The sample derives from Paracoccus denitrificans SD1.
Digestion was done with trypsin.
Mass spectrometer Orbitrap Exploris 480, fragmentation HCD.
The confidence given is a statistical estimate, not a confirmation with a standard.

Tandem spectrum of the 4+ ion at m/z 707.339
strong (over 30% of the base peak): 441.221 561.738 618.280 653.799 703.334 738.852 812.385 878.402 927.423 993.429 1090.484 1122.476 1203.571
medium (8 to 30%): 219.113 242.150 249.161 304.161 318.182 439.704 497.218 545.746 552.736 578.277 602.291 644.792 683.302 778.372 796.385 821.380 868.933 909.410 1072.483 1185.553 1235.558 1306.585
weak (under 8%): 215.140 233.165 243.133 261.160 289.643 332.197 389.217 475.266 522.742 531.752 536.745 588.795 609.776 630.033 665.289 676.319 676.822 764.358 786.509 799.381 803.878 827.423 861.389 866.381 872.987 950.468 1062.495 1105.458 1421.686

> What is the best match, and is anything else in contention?
ETLDHSIMYIFAVALEDGGWHHER - 99%

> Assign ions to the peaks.
| m/z | ion |
|---|---|
| 304.161 | y2 +ER |
| 441.221 | y3 +H |
| 578.277 | y4 +H |
| 289.643 | y4 2+ |
| 764.358 | y5 +W |
| 821.380 | y6 +G |
| 878.402 | y7 +G |
| 439.704 | y7 2+ |
| 993.429 | y8 +D |
| 497.218 | y8 2+ |
| 1122.476 | y9 +E |
| 561.738 | y9 2+ |
| 1235.558 | y10 +L |
| 618.280 | y10 2+ |
| 1306.585 | y11 +A |
| 653.799 | y11 2+ |
| 703.334 | y12 2+ +V |
| 738.852 | y13 2+ +A |
| 812.385 | y14 2+ +F |
| 868.933 | y15 2+ +I |
| 950.468 | y16 2+ +Y |
| 683.302 | b6 |
| 796.385 | b7 +I |
| 927.423 | b8 +M |
| 1090.484 | b9 +Y |
| 545.746 | b9 2+ |
| 1203.571 | b10 +I |
| 602.291 | b10 2+ |
| 1421.686 | b12 +FA |
| 1105.458 | y9-NH3 |
| 552.736 | y9-H2O 2+ |
| 644.792 | y11-H2O 2+ |
| 803.878 | y14-NH3 2+ |
| 665.289 | b6-H2O |
| 778.372 | b7-H2O |
| 909.410 | b8-H2O |
| 1072.483 | b9-H2O |
| 536.745 | b9-H2O 2+ |
| 1185.553 | b10-H2O |
| 1062.495 | a9 |
| 215.140 | internal TL |
| 219.113 | internal FA |
| 233.165 | internal IF-CO |
| 242.150 | internal AVA |
| 243.133 | internal LE |
| 261.160 | internal IF |
| 318.182 | internal FAV |
| 332.197 | internal IFA |
| 389.217 | internal FAVA |